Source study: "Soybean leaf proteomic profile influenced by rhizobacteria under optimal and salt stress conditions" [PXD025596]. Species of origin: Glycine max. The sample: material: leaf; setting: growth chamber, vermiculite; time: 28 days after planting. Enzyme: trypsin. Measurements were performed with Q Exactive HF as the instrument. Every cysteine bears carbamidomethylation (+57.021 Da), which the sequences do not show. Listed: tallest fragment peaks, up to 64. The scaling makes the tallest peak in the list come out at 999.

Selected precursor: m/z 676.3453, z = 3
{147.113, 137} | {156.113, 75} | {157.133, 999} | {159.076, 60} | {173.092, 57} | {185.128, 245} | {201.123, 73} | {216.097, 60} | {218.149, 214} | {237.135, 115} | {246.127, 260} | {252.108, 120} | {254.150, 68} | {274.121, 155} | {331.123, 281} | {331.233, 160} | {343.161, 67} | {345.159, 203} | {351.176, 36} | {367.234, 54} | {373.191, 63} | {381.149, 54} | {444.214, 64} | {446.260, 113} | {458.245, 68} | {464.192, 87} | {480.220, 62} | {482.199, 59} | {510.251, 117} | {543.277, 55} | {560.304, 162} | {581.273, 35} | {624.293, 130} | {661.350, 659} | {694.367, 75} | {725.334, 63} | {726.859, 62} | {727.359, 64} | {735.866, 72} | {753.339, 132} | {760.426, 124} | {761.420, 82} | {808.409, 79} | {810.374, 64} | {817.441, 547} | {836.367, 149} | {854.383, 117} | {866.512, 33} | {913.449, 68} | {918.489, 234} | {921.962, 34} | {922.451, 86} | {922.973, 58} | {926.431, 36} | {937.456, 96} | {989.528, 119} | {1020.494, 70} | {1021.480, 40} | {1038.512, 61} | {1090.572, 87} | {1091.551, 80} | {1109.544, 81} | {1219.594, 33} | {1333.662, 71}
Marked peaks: 147.11 [y1], 218.15 [y2], 331.23 [y3], 446.26 [y4], 560.30 [y5], 661.35 [y6], 760.43 [y7], 817.44 [y8], 918.49 [y9], 989.53 [y10], 1090.57 [y11], 1333.66 [y13], 735.87 [y14 2+], 921.96 [y17 2+], 185.13 [b2], 345.16 [b3], 458.25 [b4], 694.37 [b6], 808.41 [b7], 937.46 [b8], 1038.51 [b9], 1109.54 [b10], 201.12 [y2-NH3], 543.28 [y5-NH3], 726.86 [y14-H2O 2+], 727.36 [y14-NH3 2+], 913.45 [y17-NH3 2+], 1020.49 [b9-H2O], 1021.48 [b9-NH3], 157.13 [a2], 159.08 [int(TG)], 173.09 [int(TA)], 216.10 [int(TN)], 237.14 [int(VH)], 246.13 [int(IC-CO)], 252.11 [int(HN)], 274.12 [int(IC)], 331.12 [int(TND)], 343.16 [int(NDL)], 351.18 [int(VHN)], 373.19 [int(CIV)], 381.15 [int(HNE)], 480.22 [int(VHNE)], 482.20 [int(HNET)], 510.25 [int(CIVH)]
Possible peptides:
* AICIVHNETATGVTNDLAK (99%)
PTMs: only the fixed ones
Molecular formula: C85H143N25O30S
Intensity explained: 82%
Neutral mass: 2026.014 Da